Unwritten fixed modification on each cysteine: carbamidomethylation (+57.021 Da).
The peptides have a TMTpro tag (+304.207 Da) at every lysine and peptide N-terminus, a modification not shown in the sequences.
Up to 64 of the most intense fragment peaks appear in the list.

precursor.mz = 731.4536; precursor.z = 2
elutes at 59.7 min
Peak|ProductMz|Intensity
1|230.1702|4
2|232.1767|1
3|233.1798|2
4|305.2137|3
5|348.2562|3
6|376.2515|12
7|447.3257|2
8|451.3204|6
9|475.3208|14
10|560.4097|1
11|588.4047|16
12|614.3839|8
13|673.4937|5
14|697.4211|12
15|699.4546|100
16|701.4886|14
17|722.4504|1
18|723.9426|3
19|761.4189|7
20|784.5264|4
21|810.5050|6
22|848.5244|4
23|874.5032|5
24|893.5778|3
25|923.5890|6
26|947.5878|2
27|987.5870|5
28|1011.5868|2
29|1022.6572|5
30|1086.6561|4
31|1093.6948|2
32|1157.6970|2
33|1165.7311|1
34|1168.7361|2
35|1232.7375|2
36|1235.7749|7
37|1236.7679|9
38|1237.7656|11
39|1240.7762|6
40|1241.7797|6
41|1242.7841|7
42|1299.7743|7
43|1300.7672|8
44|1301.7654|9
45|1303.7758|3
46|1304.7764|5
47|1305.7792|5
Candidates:
- AVLIM[+15.9949]YK, 99%
Chemical formula: C56[13C]14H118N10[15N]4O16S; Precursor error: +0.3 ppm; Intensity explained: 70%; Bond coverage: 6 of 6; From protein: AP-3 complex subunit delta-1 (Ap3d1, O54774); Protein positions: 166-172; Species: Mus musculus; Measured neutral mass: 1460.893 Da
Annotated peaks: intact tag (305.2137); a1 (348.2562); b1 (376.2515); a2 (447.3257); y1 (451.3204); b2 (475.3208); a3 (560.4097); b3 (588.4047); y2 (614.3839); a4 (673.4937); y3-CH4SO (697.4211); p-CH4SO++ (699.4546); b4 (701.4886); p-H2O++ (722.4504); y3 (761.4189); b5-CH4SO (784.5264); y4-CH4SO (810.5050); b5 (848.5244); y4 (874.5032); y5-CH4SO (923.5890); b6-CH4SO (947.5878); y5 (987.5870); b6 (1011.5868); y6-CH4SO (1022.6572); y6 (1086.6561)

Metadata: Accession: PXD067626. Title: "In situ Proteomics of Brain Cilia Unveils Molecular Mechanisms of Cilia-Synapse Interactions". Sampled organism(s): Mus musculus. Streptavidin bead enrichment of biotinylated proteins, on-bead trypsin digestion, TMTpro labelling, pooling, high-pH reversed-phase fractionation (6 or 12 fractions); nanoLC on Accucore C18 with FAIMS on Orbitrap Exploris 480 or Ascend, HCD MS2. Experimental condition: extract: streptavidin-enriched biotinylated proteins; fraction: fraction 11. Protein digestion was performed with trypsin. Peptide fragmentation: HCD.